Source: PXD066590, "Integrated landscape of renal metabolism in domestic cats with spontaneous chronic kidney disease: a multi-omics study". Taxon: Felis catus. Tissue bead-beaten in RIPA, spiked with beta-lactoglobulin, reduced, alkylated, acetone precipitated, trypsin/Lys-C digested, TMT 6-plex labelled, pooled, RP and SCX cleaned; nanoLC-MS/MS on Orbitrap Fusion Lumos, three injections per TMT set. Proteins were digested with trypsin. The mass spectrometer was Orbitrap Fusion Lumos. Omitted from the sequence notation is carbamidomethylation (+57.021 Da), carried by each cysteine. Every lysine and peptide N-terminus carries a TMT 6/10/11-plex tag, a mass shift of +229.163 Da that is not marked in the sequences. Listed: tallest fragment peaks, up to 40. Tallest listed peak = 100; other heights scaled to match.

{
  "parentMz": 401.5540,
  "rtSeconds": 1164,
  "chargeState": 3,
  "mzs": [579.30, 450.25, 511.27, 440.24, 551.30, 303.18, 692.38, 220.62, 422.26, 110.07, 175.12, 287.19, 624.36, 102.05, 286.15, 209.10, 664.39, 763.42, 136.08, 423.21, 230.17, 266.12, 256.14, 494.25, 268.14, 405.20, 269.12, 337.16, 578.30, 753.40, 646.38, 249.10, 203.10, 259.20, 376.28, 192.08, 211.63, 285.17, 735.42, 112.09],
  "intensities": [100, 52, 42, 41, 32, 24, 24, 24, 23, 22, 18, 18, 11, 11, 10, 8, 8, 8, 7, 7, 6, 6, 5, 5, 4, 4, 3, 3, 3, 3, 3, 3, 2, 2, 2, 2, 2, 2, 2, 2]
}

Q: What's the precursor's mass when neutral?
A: Subtract 1.00728 from the m/z and multiply the result by 3: 1201.640 Da.

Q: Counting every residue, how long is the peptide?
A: Its length is 8 residues.

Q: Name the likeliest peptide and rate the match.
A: GYELAHQR [firm]

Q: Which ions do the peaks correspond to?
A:
imm. E	102.05
imm. H	110.07
imm. R-17	112.09
imm. Y	136.08
y1	175.12
int AH	209.10
y3^2	220.62
cleaved tag	230.17
y4^2	256.14
a1	259.20
int HQ	266.12
y2-18	285.17
y2-17	286.15
b1	287.19
y2	303.18
int AHQ	337.16
a2	422.26
y3-17	423.21
y3	440.24
b2	450.25
y4-17	494.25
y4	511.27
a3	551.30
b3	579.30
y5	624.36
a4	664.39
b4	692.38
a5	735.42
y6	753.40
b5	763.42